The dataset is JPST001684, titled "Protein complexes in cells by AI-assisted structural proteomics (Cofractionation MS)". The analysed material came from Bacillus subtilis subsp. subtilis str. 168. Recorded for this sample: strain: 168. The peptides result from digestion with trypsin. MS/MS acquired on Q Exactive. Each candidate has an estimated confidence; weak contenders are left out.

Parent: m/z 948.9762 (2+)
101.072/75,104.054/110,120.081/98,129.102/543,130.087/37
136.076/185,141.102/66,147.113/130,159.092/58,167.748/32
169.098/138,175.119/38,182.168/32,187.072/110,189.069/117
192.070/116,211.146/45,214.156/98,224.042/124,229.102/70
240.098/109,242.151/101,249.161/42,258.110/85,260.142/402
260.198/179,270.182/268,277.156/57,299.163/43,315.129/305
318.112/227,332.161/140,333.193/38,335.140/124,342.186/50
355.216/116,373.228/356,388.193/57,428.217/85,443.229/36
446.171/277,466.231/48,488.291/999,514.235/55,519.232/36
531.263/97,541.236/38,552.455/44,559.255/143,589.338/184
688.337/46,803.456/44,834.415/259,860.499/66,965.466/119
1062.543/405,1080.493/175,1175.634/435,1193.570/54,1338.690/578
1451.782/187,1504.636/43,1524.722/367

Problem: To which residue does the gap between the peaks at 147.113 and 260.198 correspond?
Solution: Measured gap 113.085 versus residue mass 113.084: a match to leucine or isoleucine (L/I).

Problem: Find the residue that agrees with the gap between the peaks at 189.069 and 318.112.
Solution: Taking the difference yields 129.043, in agreement with glutamate (E), residue mass 129.043.

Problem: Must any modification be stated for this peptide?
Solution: The answer is no.

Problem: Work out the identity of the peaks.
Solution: y1 = 147.113, y2 = 260.198, y4 = 488.291, y5 = 589.338, y8 = 860.499, y10 = 1062.543, y11 = 1175.634, y12 = 1338.690, y13 = 1451.782, b2 = 189.069, b3 = 318.112, b4 = 446.171, b5 = 559.255, y1-H2O = 129.102, y1-NH3 = 130.087, y3-H2O = 373.228, a5 = 531.263, GE internal = 187.072, QL-CO internal = 214.156, PM internal = 229.102, EQ-H2O internal = 240.098, QL internal = 242.151, LY-CO internal = 249.161, EQ internal = 258.110, LY internal = 277.156, GEQ internal = 315.129, PML internal = 342.186, GEQL internal = 428.217, LTPM internal = 443.229, imm(Q) = 101.072, imm(M) = 104.054, imm(Y) = 136.076

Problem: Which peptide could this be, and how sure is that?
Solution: MGEQLYLDSGTLTPMLK [99%]

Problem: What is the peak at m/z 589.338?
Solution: Identity of m/z 589.338: y5 - the last 5 residues (TPMLK), charge 1+.

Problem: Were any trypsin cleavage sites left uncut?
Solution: No missed sites.

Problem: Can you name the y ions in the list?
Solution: y1, y2, y4, y5, y8, y10, y11, y12 and y13.

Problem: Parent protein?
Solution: Organic hydroperoxide resistance transcriptional regulator (ohrR, O34777), residues 60 to 76.